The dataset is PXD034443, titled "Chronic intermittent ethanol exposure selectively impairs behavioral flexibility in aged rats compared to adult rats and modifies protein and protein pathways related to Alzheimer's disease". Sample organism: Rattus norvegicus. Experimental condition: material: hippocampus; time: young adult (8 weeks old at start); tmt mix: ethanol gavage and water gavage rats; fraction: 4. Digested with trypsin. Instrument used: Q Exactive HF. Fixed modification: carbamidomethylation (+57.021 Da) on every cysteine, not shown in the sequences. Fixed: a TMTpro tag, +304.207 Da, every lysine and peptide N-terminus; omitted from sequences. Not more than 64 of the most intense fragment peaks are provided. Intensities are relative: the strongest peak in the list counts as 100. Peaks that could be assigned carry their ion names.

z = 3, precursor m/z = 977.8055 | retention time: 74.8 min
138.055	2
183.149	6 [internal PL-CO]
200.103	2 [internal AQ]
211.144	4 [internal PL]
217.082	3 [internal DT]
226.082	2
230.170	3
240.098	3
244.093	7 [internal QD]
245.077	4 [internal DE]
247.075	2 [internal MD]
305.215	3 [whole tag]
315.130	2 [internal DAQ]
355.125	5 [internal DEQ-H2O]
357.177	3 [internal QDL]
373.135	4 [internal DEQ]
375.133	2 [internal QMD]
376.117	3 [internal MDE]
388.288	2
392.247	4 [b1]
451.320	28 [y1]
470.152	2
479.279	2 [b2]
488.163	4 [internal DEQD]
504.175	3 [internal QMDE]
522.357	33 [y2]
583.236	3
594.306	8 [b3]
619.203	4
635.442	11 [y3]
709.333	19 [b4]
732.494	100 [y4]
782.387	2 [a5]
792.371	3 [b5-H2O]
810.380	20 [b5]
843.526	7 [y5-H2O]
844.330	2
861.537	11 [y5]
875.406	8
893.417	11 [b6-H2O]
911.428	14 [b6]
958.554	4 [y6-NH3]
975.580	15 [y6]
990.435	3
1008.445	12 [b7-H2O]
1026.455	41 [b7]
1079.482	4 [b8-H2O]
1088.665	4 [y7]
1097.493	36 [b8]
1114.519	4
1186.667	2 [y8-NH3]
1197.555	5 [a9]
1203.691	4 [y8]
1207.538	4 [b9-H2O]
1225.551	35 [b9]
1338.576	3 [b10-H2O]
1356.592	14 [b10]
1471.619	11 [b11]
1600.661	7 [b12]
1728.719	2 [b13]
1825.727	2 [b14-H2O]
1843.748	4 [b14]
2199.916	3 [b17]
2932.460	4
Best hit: SSDDTTDAQMDEQDLNEPLAK, probability 0.99
Molecular formula: C108[13C]14H197N27[15N]4O49S | Precursor error: -0.1 ppm | Explained intensity: 93% | Observed mass: 2930.395 Da